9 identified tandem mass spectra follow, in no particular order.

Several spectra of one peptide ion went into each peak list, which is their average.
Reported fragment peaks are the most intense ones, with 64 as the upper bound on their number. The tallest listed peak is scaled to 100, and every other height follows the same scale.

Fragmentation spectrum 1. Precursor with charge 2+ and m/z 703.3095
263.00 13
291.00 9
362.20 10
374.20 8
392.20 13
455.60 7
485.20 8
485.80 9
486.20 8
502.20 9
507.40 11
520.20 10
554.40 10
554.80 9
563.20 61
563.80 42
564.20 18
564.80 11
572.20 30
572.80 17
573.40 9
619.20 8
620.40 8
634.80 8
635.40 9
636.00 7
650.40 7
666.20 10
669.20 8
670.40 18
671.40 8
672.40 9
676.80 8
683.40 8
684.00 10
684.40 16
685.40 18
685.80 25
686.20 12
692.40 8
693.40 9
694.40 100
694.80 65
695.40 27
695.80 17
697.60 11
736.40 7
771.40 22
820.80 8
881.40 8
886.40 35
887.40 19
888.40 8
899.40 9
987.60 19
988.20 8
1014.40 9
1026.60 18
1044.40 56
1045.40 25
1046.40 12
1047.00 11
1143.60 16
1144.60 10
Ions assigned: y(3) +SGK (291.00), y(4) +T (392.20), y(5) +D (507.40), y(6) +Y (670.40), y(7) +T (771.40), y(8) +D (886.40), y(9) +T (987.60), y(10) +G (1044.40), y(11) +V (1143.60), b(2) +FD (263.00), b(3) +V (362.20), b(5) +GT (520.20), b(6) +D (635.40), b(7) +T (736.40), b(8) +Y (899.40), b(9) +D (1014.40), y(4)-H2O (374.20), b(5)-H2O (502.20), b(8)-H2O (881.40), parent-H2O 2+ (694.40), y(6) isotope (671.40), y(8) isotope (887.40), y(10) isotope (1045.40), y(11) isotope (1144.60)
Match: FDVGTDTYDTSGK (very high)
Theoretical neutral mass: 1404.6045 Da | Cleavages seen: 9 of 12

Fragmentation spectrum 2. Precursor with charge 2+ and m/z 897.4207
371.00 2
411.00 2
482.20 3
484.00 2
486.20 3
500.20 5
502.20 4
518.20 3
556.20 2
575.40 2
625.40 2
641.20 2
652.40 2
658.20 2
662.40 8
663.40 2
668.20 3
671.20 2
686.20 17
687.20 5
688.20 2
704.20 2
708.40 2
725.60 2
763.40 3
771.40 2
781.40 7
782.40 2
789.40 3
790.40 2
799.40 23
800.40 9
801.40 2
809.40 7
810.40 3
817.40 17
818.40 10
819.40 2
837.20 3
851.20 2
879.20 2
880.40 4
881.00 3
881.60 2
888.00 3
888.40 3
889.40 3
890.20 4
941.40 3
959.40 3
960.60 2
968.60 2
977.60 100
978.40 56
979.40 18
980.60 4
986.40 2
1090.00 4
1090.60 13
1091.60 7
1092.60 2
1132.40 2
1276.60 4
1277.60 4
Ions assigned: y(5) (575.40), y(6) +S (662.40), y(7) +F (809.40), y(8) +A (880.40), y(9) +P (977.60), y(10) +I (1090.60), b(5) (518.20), b(7) +WI (817.40), b(5)-H2O (500.20), b(6)-H2O (686.20), b(7)-H2O (799.40), a(7) (789.40), parent-H2O 2+ (888.40), y(6) isotope (663.40), b(6)-H2O isotope (687.20), b(7)-H2O isotope (800.40), y(7) isotope (810.40), b(7) isotope (818.40), y(9) isotope (978.40), y(10) isotope (1091.60)
Match: EGSDEWIPAFSGLTER (very high)
Theoretical neutral mass: 1792.8268 Da | Cleavages seen: 7 of 15

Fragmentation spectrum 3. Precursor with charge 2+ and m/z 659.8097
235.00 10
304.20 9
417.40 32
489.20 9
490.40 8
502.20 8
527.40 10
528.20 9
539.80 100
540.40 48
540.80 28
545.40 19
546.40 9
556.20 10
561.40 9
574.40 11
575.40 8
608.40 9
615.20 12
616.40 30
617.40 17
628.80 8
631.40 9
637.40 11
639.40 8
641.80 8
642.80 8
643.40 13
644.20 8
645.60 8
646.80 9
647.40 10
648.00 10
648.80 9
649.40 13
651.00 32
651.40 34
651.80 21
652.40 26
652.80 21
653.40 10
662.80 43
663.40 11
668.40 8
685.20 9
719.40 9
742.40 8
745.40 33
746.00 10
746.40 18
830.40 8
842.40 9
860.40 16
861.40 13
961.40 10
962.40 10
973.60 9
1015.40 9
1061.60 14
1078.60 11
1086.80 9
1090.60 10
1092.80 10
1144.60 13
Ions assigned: y(2) +ER (304.20), y(3) +L (417.40), y(4) +Q (545.40), y(5) +A (616.40), y(6) +E (745.40), y(7) +D (860.40), y(8) +T (961.40), y(9) +E (1090.60), b(5) (574.40), b(9) (1015.40), b(10) +E (1144.60), y(4)-H2O (527.40), parent-H2O 2+ (651.00), y(4) isotope (546.40)
Match: LDETDEAQLER (very high)
Theoretical neutral mass: 1317.6048 Da | Cleavages seen: 9 of 10

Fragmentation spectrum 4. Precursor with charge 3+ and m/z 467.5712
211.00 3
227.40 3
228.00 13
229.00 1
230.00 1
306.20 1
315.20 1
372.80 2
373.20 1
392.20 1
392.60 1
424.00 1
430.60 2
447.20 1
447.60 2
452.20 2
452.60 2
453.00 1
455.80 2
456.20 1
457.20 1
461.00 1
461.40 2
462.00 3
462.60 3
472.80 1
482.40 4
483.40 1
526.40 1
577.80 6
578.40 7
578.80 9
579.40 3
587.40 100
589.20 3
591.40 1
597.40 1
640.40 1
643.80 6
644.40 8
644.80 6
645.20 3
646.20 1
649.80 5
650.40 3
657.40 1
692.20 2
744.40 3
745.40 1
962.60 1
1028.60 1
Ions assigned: y(4) (482.40), y(6) +FD (744.40), y(6) 2+ (372.80), y(10) 2+ (587.40), y(11) 2+ +N (644.40), b(2) +IN (228.00), y(4) isotope (483.40), y(6) isotope (745.40)
Match: INPNSMFDVHVK (very high)
Theoretical neutral mass: 1399.6918 Da | Cleavages seen: 4 of 11

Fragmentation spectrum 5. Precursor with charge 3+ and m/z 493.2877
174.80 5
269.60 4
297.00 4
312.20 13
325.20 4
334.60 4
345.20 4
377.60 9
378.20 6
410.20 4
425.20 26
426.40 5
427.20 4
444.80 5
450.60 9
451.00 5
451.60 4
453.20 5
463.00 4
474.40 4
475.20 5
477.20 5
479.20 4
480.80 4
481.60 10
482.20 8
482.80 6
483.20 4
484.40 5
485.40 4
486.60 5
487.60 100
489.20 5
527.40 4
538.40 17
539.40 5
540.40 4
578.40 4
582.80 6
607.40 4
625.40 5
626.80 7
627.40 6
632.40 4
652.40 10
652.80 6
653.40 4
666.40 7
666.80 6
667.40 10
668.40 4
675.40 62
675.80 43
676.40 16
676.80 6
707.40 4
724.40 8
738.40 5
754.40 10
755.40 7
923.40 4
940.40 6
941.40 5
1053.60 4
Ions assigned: y(2) +HR (312.20), y(5) +ELL (667.40), y(6) +S (754.40), y(6) 2+ (377.60), y(11) 2+ (626.80), y(12) 2+ +P (675.40), y(12) 3+ (450.60), b(6) (625.40), b(7) +V (724.40), b(12) 2+ (652.40), b(7)-NH3 (707.40), y(3) or b(4) (425.20), y(4) or b(5) (538.40), parent-H2O 3+ (487.60), y(5) isotope (668.40)
Match: KPAQLSVSELLHR (very high)
Theoretical neutral mass: 1476.8413 Da | Cleavages seen: 7 of 12

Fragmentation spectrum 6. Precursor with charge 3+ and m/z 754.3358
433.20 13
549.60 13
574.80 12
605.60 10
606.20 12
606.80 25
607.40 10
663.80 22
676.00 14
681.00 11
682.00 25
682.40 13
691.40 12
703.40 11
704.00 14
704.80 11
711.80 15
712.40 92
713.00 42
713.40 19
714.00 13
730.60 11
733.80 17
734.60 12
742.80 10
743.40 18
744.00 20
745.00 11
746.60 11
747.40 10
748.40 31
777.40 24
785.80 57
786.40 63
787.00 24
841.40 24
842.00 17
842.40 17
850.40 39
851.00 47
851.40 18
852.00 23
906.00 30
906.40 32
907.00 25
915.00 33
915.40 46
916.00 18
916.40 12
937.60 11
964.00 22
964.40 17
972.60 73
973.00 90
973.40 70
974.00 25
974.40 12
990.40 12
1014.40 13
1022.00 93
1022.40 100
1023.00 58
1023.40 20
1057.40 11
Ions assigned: y(10) 2+ (606.20), y(11) 2+ +D (663.80), y(12) 2+ +P (712.40), y(13) 2+ +F (785.80), y(14) 2+ +E (850.40), y(15) 2+ +E (915.00), y(16) 2+ +D (972.60), y(17) 2+ +V (1022.40), y(18) 2+ +A (1057.40), b(4) (433.20), b(6) +EE (691.40), b(17) 2+ (1014.40), parent-H2O 3+ (748.40)
Match: FAVDEEFPDLSQHNNHM(+15.99)SK (very high)
Theoretical neutral mass: 2259.9855 Da | Cleavages seen: 10 of 18

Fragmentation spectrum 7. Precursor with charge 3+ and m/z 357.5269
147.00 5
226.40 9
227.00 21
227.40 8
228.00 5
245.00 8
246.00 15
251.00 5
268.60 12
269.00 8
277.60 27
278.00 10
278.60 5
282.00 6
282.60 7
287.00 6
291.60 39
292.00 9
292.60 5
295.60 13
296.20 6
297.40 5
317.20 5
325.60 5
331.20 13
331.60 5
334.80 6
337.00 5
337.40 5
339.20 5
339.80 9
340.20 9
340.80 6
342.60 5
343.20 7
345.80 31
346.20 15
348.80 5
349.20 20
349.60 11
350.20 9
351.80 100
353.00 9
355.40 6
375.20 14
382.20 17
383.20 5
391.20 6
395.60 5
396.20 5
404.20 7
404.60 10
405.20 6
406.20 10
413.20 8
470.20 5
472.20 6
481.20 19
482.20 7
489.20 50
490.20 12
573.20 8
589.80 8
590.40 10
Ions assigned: y(1) +K (147.00), y(2) +V (246.00), y(3) +E (375.20), y(4) +N (489.20), y(5) +T (590.40), y(5) 2+ (295.60), b(3) +LHM (382.20), b(4) +V (481.20), b(5) 2+ +T (291.60), b(7) 2+ +NE (413.20), b(6)-H2O 2+ (339.80), parent-H2O 3+ (351.80), b(3) isotope (383.20), b(4) isotope (482.20), y(4) isotope (490.20)
Match: LHMVTNEVK (very high)
Theoretical neutral mass: 1069.5590 Da | Cleavages seen: 6 of 8

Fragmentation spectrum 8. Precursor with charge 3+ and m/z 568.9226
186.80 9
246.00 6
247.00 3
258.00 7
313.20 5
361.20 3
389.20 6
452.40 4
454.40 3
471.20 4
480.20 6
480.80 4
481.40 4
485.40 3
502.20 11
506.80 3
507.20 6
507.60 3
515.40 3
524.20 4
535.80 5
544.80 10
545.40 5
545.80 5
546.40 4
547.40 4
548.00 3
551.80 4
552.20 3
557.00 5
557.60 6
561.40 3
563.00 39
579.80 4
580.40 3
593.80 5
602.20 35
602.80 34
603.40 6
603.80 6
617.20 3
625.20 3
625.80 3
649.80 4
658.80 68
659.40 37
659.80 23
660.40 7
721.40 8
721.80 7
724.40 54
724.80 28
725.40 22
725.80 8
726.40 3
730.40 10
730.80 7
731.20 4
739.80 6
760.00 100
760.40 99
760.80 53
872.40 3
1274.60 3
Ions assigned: y(2) +VK (246.00), y(3) +D (361.20), y(9) 2+ (480.20), y(10) 2+ +E (544.80), y(11) 2+ +D (602.20), y(12) 2+ +I (658.80), y(13) 2+ +M (724.40), y(14) 2+ +A (760.00), b(2) +GE (186.80), b(3) +A (258.00), b(4) +M (389.20), b(5) +I (502.20), b(6) +D (617.20), b(11) 2+ (579.80), b(14) 2+ +GED (730.40), parent-H2O 3+ (563.00)
Match: GEAMIDEGHFAGEDVK (very high)
Theoretical neutral mass: 1703.7461 Da | Cleavages seen: 9 of 15

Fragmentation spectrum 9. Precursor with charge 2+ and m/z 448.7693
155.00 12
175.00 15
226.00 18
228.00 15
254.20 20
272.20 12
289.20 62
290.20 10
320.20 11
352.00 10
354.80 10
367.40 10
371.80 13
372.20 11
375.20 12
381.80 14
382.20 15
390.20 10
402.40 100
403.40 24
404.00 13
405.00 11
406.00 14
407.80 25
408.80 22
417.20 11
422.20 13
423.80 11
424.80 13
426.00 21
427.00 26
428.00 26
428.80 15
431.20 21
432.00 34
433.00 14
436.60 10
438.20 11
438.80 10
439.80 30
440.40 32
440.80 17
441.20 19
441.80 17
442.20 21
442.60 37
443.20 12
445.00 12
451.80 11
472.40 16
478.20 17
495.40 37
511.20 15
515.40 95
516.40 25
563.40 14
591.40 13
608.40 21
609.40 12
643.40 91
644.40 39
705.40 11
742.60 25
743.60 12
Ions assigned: y(2) +NR (289.20), y(3) +L (402.40), y(4) +I (515.40), y(5) +Q (643.40), y(6) +V (742.60), y(6) 2+ (371.80), b(3) +GPV (254.20), b(4) +Q (382.20), b(5) +I (495.40), b(6) +L (608.40), y(2)-NH3 (272.20), b(6)-NH3 (591.40), b(7)-NH3 (705.40), parent-H2O 2+ (439.80), y(3) isotope (403.40), y(4) isotope (516.40), y(5) isotope (644.40), y(6) isotope (743.60)
Match: GPVQILNR (very high)
Theoretical neutral mass: 895.5240 Da | Cleavages seen: 5 of 7

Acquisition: The sample analysed here came from Danio rerio. How were the ions fragmented? By CID. Fragment m/z values are accurate only to about 0.5.